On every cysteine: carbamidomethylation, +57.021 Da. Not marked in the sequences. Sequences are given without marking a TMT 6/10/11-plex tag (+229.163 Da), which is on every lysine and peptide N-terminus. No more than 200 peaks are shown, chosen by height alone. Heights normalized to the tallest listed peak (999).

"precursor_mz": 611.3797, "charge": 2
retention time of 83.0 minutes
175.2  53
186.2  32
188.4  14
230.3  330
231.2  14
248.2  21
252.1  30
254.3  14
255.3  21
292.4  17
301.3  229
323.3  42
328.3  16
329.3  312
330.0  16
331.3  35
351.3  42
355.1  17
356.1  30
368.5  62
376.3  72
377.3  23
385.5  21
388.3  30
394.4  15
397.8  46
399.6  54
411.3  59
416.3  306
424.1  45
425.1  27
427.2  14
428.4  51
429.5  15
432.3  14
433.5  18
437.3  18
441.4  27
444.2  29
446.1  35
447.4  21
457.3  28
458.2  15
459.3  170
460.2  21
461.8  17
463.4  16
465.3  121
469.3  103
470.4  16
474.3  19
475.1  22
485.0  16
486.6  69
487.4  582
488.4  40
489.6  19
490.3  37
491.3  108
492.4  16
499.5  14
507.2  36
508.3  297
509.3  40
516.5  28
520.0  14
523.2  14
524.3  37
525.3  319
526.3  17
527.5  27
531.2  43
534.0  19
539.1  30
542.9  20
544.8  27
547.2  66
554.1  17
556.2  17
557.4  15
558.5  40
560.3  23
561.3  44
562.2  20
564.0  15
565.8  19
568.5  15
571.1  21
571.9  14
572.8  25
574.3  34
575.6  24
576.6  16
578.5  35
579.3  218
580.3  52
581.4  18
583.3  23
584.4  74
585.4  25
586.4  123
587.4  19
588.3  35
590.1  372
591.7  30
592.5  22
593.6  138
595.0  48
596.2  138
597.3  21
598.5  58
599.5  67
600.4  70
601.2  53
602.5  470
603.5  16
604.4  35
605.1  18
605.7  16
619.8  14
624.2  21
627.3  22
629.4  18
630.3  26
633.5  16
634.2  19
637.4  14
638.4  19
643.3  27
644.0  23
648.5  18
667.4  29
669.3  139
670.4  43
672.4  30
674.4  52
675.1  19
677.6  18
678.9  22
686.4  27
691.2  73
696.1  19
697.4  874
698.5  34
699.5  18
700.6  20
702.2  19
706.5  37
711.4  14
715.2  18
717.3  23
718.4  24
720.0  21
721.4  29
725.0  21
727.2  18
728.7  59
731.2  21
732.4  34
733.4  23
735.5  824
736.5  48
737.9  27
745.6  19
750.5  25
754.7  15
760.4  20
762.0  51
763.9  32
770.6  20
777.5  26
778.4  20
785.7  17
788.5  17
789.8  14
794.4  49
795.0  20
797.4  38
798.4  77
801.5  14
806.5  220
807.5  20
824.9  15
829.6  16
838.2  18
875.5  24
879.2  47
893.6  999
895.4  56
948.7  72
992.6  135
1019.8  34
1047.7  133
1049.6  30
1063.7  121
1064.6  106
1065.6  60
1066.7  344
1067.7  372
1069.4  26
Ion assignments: 893.6 y9+, 697.4 b5+, 735.5 y7+, 487.4 b3+, 602.5 parent-H2O++, 525.3 y5+, 329.3 b1+, 416.3 b2+, 508.3 y5-NH3+, 301.3 a1+, 806.5 y8+, 459.3 a3+, 1047.7 b9+, 469.3 b3-H2O+, 584.4 b4+, 948.7 b8+, 411.3 y4-NH3+, 175.2 y1+, 736.5 y7+ 13C, 509.3 y5-NH3+ 13C, 488.4 b3+ 13C, 331.3 y3+, 698.5 b5+ 13C, 388.3 a2+, 585.4 b4+ 13C, 875.5 y9-H2O+, 807.5 y8+ 13C, 526.3 y5+ 13C, 470.4 b3-H2O+ 13C
Best candidate: VSAPLPPGVR
Conf.: 0.99
Close rivals: -
Mods: only the fixed ones
Monoisotopic mass: 1220.7444 Da
Bond coverage: 8 of 9
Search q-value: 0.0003
Protein match: WD40 repeat protein (PAPYR_3362, A0ABQ8UMF2)
Organism: Paratrimastix pyriformis

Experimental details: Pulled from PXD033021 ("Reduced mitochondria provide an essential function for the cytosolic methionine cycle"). The sample was obtained from Paratrimastix pyriformis. Experimental condition: material: cells; tmt channels: differential centrifugation subcellular fractions (LOPIT). Proteins were subjected to digestion with trypsin. The instrument in this experiment was Orbitrap Fusion; ions were fragmented by CID. Low-resolution MS/MS; allow 0.5 m/z on fragment masses.